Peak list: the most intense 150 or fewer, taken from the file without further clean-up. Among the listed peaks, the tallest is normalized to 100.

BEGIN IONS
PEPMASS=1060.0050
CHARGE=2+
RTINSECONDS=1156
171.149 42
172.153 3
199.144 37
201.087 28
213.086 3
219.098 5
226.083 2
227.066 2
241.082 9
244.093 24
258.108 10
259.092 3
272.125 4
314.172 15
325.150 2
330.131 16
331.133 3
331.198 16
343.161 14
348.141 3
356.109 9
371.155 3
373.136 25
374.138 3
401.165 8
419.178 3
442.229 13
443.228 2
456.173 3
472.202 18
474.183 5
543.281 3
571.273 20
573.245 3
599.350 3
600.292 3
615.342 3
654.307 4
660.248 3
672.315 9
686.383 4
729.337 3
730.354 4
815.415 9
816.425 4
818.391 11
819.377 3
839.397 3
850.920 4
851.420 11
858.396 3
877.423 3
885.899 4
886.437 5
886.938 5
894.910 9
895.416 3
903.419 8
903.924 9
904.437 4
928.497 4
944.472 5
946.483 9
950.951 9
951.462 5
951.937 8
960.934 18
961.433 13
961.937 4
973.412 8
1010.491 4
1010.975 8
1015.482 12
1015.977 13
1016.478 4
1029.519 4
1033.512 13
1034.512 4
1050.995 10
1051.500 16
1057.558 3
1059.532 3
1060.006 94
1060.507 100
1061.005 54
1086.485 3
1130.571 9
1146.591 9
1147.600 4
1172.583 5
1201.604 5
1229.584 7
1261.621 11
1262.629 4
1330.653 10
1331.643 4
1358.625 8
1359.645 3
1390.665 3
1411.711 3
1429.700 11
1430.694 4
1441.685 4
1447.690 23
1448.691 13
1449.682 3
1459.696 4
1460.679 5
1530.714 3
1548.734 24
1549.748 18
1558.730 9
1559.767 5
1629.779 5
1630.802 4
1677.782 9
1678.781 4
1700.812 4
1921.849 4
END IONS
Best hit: VVDQETGEDLSKKEAAAEEA
Est. probability: 0.99
Other possibilities: nothing close
Formula: C87H143N23O38
Error: -0.5 ppm
Matched intensity: 83%
Protein match: Polyribonucleotide nucleotidyltransferase (pnp, B8GWZ0)
Location: 693-712
Organism: Caulobacter vibrioides
Precursor neutral mass: 2117.995 Da
Peak labels:
mz,ion
171.15,a2
172.15,a2 M+1
199.14,b2
201.09,y2-18
219.10,y2
241.08,int EE-18
244.09,int DQ
258.11,int QE
259.09,int EE
272.13,int EAA
314.17,b3
330.13,y3-18
331.13,y3-18 M+1
343.16,int VDQ
348.14,y3
373.14,int DQE
374.14,int DQE M+1
401.17,y4-18
419.18,y4
442.23,b4
443.23,b4 M+1
472.20,y5-18
474.18,int DQET
571.27,b5
654.31,b6-18
672.32,b6
729.34,b7
815.42,b15^2+
818.39,y8
839.40,y16^2+
850.92,b16^2+
858.40,b8
877.42,b17-18^2+
886.44,b17^2+
886.94,b17^2+ M+1
894.91,y17-17^2+
895.42,y17-17^2+ M+1
903.42,y17^2+
903.92,y17^2+ M+1
946.48,y9
950.95,b18^2+
951.94,y18-18^2+
960.93,y18^2+
961.43,y18^2+ M+1
961.94,y18^2+ M+2
973.41,b9
1010.49,y19^2+
1015.48,b19^2+
1015.98,b19^2+ M+1
1016.48,b19^2+ M+2
1033.51,y10
1034.51,y10 M+1
1051.00,p-18^2+
1051.50,p-17^2+
1060.01,p^2+
1060.51,p^2+ M+1
1061.01,p^2+ M+2
1086.49,b10
1146.59,y11
1147.60,y11 M+1
1261.62,y12
1262.63,y12 M+1
1390.67,y13
1411.71,b13-18
1429.70,b13
1430.69,b13 M+1
1447.69,y14
1448.69,y14 M+1
1449.68,y14 M+2
1530.71,y15-18
1548.73,y15
1549.75,y15 M+1
1558.73,b14
1629.78,b15
1677.78,y16
1678.78,y16 M+1
1700.81,b16

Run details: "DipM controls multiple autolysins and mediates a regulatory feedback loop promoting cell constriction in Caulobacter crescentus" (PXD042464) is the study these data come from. The biological source of the sample is Caulobacter vibrioides. Sample conditions: strain: NA1000 derivative; material: cells; extract: anti-FLAG co-immunoprecipitation after formaldehyde crosslinking. Enzyme: trypsin. The peptide ions were fragmented by HCD; the mass spectrometer was Q Exactive Plus.